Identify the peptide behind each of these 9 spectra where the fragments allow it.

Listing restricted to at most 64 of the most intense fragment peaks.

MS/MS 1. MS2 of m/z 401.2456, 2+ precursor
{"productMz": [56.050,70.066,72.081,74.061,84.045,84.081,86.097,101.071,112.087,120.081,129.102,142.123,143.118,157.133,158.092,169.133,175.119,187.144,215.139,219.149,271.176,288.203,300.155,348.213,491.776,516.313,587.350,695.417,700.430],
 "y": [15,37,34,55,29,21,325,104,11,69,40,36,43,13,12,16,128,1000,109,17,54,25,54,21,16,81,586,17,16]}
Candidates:
  TIAN[Deamidated]LIR | 0.99
Modifications: deamidation on N4
Precursor error: +1.3 ppm
Annotated peaks: y1 at 175.119; y2 at 288.203; y4 at 516.313; y5 at 587.350; y6 at 700.430; b2 at 215.139; y1-NH3 at 158.092; y2-NH3 at 271.176; a1 at 74.061; a2 at 187.144; int IAN[Deamidated] at 300.155; Imm-L/I at 86.097; Imm-R-NH3 at 112.087

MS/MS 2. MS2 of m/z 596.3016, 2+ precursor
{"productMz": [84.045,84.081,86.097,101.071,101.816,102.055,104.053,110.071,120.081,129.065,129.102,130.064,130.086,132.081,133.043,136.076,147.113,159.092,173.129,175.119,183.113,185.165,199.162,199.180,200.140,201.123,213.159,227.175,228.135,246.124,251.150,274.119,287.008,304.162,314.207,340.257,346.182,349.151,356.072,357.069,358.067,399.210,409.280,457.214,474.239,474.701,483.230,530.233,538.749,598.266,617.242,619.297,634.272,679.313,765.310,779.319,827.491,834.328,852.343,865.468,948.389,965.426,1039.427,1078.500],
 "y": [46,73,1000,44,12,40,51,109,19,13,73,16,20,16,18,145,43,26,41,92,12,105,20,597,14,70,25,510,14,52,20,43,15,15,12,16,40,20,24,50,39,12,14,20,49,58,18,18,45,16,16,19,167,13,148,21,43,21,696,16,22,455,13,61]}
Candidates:
  LLISMC[Carbamidomethyl]QGNR | 0.99
Modifications: carbamidomethylation on C6
Precursor error: -1.1 ppm
Annotated peaks: y1 at 175.119; y3 at 346.182; y4 at 474.239; y5 at 634.272; y6 at 765.310; y7 at 852.343; y8 at 965.426; y9 at 1078.500; b2 at 227.175; b3 at 340.257; y4-NH3 at 457.214; y5-NH3 at 617.242; y7-H2O at 834.328; y8-NH3 at 948.389; y8-NH3^2 at 474.701; b4-H2O at 409.280; a2 at 199.180; int IS-CO at 173.129; int IS-H2O at 183.113; int IS at 201.123; int LIS at 314.207; Imm-Q-NH3 at 84.045; Imm-L/I at 86.097; Imm-Q at 101.071; Imm-M at 104.053; Imm-C(cam) at 133.043

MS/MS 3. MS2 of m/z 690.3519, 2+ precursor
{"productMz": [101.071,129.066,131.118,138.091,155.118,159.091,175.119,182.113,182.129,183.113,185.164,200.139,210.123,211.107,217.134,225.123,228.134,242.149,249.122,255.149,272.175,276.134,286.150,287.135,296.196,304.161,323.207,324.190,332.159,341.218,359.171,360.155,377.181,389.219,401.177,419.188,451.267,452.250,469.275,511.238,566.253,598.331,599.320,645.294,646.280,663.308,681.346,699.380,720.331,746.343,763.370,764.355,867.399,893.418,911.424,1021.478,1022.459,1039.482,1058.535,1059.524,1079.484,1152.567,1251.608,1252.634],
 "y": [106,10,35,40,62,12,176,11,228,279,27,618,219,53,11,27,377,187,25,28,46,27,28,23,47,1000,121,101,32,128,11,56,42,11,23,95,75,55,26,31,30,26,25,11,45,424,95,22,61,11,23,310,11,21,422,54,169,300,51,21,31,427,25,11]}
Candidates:
  QVIQFTPFN[Deamidated]ER | 0.99
Modifications: deamidation on N9
Precursor error: +0.8 ppm
Annotated peaks: y1 at 175.119; y2 at 304.161; y3 at 419.188; y4 at 566.253; y5 at 663.308; y5^2 at 332.159; y6 at 764.355; y7 at 911.424; y8 at 1039.482; y9 at 1152.567; b2 at 228.134; b3 at 341.218; b4 at 469.275; y2-H2O at 286.150; y2-NH3 at 287.135; y3-H2O at 401.177; y5-H2O at 645.294; y5-NH3 at 646.280; y6-H2O at 746.343; y7-H2O at 893.418; y8-H2O at 1021.478; y8-NH3 at 1022.459; y8-H2O^2 at 511.238; b2-H2O at 210.123; b2-NH3 at 211.107; b3-H2O at 323.207; b3-NH3 at 324.190; b4-H2O at 451.267; b4-NH3 at 452.250; b5-H2O at 598.331; b5-NH3 at 599.320; b6-H2O at 699.380; b9-H2O at 1058.535; a1 at 101.071; a2 at 200.139; parent-H2O^2 at 681.346; int IQ at 242.149; int FT at 249.122; int QF at 276.134; int QFT-H2O at 359.171; int PFN[Deamidated] at 360.155; int QFT at 377.181; int IQF at 389.219; b9-H2O M+1 at 1059.524

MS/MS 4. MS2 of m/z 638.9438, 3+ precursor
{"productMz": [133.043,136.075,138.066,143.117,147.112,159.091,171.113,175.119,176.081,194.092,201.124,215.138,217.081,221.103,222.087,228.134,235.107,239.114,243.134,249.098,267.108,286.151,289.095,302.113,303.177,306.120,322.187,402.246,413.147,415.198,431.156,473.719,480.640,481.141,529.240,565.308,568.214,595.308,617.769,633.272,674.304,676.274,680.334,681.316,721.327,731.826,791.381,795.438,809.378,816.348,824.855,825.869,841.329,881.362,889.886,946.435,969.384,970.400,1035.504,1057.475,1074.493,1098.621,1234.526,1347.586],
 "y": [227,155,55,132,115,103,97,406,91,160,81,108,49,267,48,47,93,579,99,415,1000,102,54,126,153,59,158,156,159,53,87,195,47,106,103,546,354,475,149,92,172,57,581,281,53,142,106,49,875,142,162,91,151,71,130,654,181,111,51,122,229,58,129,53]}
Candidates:
  HEWDLC[Carbamidomethyl]QHEDYVQR | 0.99
Modifications: carbamidomethylation on C6
Precursor error: -1.0 ppm
Annotated peaks: y1 at 175.119; y2 at 303.177; y3 at 402.246; y4 at 565.308; y5 at 680.334; y6 at 809.378; y7 at 946.435; y7^2 at 473.719; y8 at 1074.493; y9 at 1234.526; y9^2 at 617.769; y10^2 at 674.304; y11^2 at 731.826; y12^2 at 824.855; b2 at 267.108; b4 at 568.214; b6 at 841.329; b7 at 969.384; y2-NH3 at 286.151; y8-NH3 at 1057.475; y8-NH3^2 at 529.240; y12-NH3^2 at 816.348; b2-H2O at 249.098; a2 at 239.114; parent-NH3^3 at 633.272; int VQ at 228.134; int C[Carbamidomethyl]Q at 289.095; int WD at 302.113; int EWD-H2O at 413.147; int WDL at 415.198; int EWD at 431.156; Imm-C(cam) at 133.043; Imm-Y at 136.075; Imm-W at 159.091; b7 M+1 at 970.400

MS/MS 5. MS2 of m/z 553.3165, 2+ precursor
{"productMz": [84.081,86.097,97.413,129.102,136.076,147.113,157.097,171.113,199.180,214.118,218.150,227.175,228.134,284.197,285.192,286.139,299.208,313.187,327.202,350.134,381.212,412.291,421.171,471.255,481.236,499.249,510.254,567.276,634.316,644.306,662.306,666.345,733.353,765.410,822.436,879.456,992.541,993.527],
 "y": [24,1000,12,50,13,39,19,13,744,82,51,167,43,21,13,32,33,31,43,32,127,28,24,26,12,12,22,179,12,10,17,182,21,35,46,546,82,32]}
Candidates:
  LLGGVVGQ[Deamidated]YAK | 0.99
Modifications: deamidation on Q8
Precursor error: +0.5 ppm
Annotated peaks: y1 at 147.113; y2 at 218.150; y3 at 381.212; y4 at 510.254; y5 at 567.276; y6 at 666.345; y7 at 765.410; y8 at 822.436; y9 at 879.456; y10 at 992.541; b2 at 227.175; b3 at 284.197; y1-H2O at 129.102; a2 at 199.180; int GV at 157.097; int LG at 171.113; int GGV at 214.118; int LGG at 228.134; int VGQ[Deamidated] at 286.139; int GGVV at 313.187; int LGGV at 327.202; int GQ[Deamidated]Y at 350.134; int GQ[Deamidated]YA at 421.171; Imm-K-NH3 at 84.081; Imm-L/I at 86.097; Imm-Y at 136.076

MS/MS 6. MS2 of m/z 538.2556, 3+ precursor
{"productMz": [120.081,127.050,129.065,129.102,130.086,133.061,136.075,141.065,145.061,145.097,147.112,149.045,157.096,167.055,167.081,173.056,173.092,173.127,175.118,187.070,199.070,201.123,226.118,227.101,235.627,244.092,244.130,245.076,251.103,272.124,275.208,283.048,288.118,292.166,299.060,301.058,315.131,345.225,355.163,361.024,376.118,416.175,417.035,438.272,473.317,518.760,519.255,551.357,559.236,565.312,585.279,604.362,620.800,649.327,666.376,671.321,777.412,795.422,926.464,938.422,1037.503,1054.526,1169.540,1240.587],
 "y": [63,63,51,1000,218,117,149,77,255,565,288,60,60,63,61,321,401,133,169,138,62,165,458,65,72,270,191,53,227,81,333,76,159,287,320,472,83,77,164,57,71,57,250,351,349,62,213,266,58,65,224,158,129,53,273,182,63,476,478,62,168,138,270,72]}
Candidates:
  N[Deamidated]GVTADQMEDIYKK | 0.99
Modifications: deamidation on N1
Precursor error: -0.0 ppm
Annotated peaks: y1 at 147.112; y2 at 275.208; y3 at 438.272; y4 at 551.357; y5 at 666.376; y6 at 795.422; y7 at 926.464; y8 at 1054.526; y9 at 1169.540; y9^2 at 585.279; y10 at 1240.587; y10^2 at 620.800; y11^2 at 671.321; b2 at 173.056; b3 at 272.124; b6 at 559.236; y1-H2O at 129.102; y1-NH3 at 130.086; y6-H2O at 777.412; y8-NH3 at 1037.503; y8-H2O^2 at 518.760; y8-NH3^2 at 519.255; b4-H2O at 355.163; a2 at 145.061; a3 at 244.130; int TA-CO at 145.097; int GV at 157.096; int TA at 173.092; int VT-CO at 173.127; int AD at 187.070; int VT at 201.123; int DQ at 244.092; int ED at 245.076; int TAD at 288.118; int YK at 292.166; int ADQ at 315.131; int MED at 376.118; int TADQ at 416.175; Imm-Y at 136.075

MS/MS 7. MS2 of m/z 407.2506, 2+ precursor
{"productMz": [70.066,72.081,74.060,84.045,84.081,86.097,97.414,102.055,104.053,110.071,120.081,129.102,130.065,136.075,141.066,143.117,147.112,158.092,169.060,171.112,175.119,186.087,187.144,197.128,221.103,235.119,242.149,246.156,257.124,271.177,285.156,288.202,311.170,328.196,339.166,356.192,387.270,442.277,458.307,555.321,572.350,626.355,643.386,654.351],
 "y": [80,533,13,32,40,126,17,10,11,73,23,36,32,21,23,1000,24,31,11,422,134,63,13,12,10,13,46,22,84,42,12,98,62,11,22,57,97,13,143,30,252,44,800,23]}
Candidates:
  K[Acetyl]AGQVIR | 0.70
  [Acetyl]-KAGQVIR | 0.30
Annotated peaks for the leading candidate: y1 at 175.119; y2 at 288.202; y3 at 387.270; y5 at 572.350; y6 at 643.386; b2 at 242.149; y1-NH3 at 158.092; y5-NH3 at 555.321; y6-NH3 at 626.355; a1 at 143.117; a3 at 271.177; int GQ at 186.087; int AGQ at 257.124; int GQV at 285.156; int AGQV at 356.192; Imm-V at 72.081; Imm-Q-NH3 at 84.045; Imm-L/I at 86.097

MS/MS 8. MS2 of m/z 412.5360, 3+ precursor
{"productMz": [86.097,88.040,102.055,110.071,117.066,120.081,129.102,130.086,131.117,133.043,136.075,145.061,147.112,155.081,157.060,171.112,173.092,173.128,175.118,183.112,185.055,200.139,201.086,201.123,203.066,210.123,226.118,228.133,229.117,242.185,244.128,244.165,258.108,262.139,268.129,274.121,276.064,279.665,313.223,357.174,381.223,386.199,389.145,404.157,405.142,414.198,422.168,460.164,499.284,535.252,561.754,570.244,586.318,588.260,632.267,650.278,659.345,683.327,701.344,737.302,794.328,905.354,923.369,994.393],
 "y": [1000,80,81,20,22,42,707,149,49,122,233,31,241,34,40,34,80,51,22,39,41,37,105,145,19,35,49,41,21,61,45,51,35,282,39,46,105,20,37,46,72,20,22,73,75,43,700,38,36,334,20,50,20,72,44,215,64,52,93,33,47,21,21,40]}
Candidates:
  LKAEGSDLC[Carbamidomethyl]DK | 0.99
Modifications: carbamidomethylation on C9
Precursor error: -0.1 ppm
Annotated peaks: y1 at 147.112; y2 at 262.139; y3 at 422.168; y4 at 535.252; y4^2 at 268.129; y5 at 650.278; y6 at 737.302; y7 at 794.328; y8 at 923.369; y10^2 at 561.754; b2 at 242.185; b3 at 313.223; b5 at 499.284; b6 at 586.318; b7 at 701.344; y1-H2O at 129.102; y1-NH3 at 130.086; y2-H2O at 244.128; y3-H2O at 404.157; y3-NH3 at 405.142; y5-H2O at 632.267; y8-H2O at 905.354; b7-H2O at 683.327; int GS-CO at 117.066; int GS at 145.061; int AE-CO at 173.092; int SD-H2O at 185.055; int KA at 200.139; int AE at 201.086; int DL-CO at 201.123; int SD at 203.066; int DL at 229.117; int AEG at 258.108; int LC[Carbamidomethyl] at 274.121; int C[Carbamidomethyl]D at 276.064; int KAEG at 386.199; int DLC[Carbamidomethyl] at 389.145; Imm-L/I at 86.097; Imm-D at 88.040; Imm-E at 102.055; Imm-C(cam) at 133.043

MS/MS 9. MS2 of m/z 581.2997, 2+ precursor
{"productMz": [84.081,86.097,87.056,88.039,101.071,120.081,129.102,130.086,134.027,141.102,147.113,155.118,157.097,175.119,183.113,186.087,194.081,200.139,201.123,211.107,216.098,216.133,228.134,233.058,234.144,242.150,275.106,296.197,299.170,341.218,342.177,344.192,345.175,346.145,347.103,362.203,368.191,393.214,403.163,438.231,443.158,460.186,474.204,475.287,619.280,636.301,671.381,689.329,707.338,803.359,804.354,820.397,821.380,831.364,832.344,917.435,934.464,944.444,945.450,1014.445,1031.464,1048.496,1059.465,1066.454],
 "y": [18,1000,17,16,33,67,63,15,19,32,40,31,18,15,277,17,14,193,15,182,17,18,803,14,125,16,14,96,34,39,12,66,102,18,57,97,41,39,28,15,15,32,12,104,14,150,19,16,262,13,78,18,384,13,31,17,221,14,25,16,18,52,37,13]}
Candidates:
  LNINAC[Carbamidomethyl]LQ[Deamidated]SK | 0.85
  LNIN[Deamidated]AC[Carbamidomethyl]LQSK | 0.10
Modifications: carbamidomethylation on C6 and deamidation on Q8
Precursor error: -1.0 ppm
Annotated peaks for the leading candidate: y1 at 147.113; y2 at 234.144; y5 at 636.301; y6 at 707.338; y7 at 821.380; y8 at 934.464; b2 at 228.134; b3 at 341.218; y1-H2O at 129.102; y1-NH3 at 130.086; y2-H2O at 216.133; y3-H2O at 345.175; y5-NH3 at 619.280; y6-H2O at 689.329; y7-NH3 at 804.354; y8-NH3 at 917.435; b2-NH3 at 211.107; b4-NH3 at 438.231; a2 at 200.139; int NA at 186.087; int INA at 299.170; int NIN at 342.177; int C[Carbamidomethyl]LQ[Deamidated] at 403.163; int AC[Carbamidomethyl]LQ[Deamidated] at 474.204; Imm-K-NH3 at 84.081; Imm-L/I at 86.097; Imm-N at 87.056

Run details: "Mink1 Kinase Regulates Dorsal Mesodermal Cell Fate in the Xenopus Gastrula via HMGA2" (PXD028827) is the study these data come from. The origin of the sample is Xenopus tropicalis. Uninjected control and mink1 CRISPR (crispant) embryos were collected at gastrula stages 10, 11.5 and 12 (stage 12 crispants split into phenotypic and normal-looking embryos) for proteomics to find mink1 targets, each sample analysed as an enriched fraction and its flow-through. The data come from LTQ Orbitrap Elite.